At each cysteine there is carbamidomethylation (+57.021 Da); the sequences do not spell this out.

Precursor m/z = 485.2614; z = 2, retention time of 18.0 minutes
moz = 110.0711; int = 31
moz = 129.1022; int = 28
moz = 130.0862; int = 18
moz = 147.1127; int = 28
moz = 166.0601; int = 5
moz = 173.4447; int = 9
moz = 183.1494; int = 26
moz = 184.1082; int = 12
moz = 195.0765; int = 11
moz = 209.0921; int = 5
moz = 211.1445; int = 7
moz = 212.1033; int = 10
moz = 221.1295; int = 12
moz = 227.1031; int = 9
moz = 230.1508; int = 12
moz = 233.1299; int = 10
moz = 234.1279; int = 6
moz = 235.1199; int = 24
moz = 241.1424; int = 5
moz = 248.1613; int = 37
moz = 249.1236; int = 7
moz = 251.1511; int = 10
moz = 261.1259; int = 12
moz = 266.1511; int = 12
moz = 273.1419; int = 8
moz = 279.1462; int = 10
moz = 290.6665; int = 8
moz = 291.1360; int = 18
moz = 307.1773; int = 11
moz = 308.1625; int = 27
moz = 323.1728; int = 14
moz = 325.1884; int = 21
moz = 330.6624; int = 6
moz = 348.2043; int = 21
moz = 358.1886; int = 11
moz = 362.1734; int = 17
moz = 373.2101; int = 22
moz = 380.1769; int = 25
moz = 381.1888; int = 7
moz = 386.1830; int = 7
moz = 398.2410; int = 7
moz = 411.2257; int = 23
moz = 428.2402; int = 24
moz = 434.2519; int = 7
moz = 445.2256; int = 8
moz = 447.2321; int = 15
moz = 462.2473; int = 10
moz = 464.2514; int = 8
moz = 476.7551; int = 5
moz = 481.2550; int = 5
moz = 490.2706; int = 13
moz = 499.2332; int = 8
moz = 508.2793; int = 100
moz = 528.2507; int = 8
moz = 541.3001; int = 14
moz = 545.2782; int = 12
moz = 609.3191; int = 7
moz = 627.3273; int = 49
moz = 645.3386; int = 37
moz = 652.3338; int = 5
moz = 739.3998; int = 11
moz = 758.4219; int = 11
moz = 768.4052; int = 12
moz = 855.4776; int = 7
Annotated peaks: 508.2793 y4, 627.3273 y5-H2O, 645.3386 y5, 248.1613 y2, 110.0711 imm(H), 129.1022 y1-H2O, 147.1127 y1, 308.1625 b3-NH3, 183.1494 internal PI-CO, 428.2402 y7^2+, 235.1199 internal HP, 411.2257 y3, 325.1884 b3, 348.2043 internal PIH, 130.0862 y1-NH3, 362.1734 internal PYT, 323.1728 y5^2+, 490.2706 y4-H2O, 184.1082 a2, 261.1259 internal PY, 230.1508 y2-H2O, 758.4219 y6, 307.1773 b3-H2O, 195.0765 b2-NH3, 233.1299 internal PY-CO, 212.1033 b2, 462.2473 b4, 251.1511 internal IH, 445.2256 b4-NH3, 499.2332 internal HPYT, 855.4776 y7, 211.1445 internal PI, 434.2519 a4, 476.7551 precursor-NH3^2+
ID: NPIHPYTK - very strong, 99%
PTMs: none
Calculated mass: 968.5080 Da
Cleavages seen: 7 of 7
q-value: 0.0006
Source protein: ABC transporter, ATP-binding protein (oppF4, D5RBU9)
Location: 240-247
Measured neutral mass: 968.508 Da

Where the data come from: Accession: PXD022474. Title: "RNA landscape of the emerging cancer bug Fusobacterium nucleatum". The sample under study is from Fusobacterium nucleatum subsp. nucleatum ATCC 23726. The study maps the RNA landscape of Fusobacterium nucleatum and tests the regulatory sRNA FoxI by proteomics. Total protein or outer membrane fractions were analysed from bacteria carrying an empty vector, a FoxI overexpression plasmid, or a plasmid expressing the mutant FoxI-3C, with a gel region of interest analysed. Recorded for this sample: strain: ATCC 23726. Enzymatic digestion was performed using trypsin. Spectra were recorded on Orbitrap Fusion using HCD fragmentation.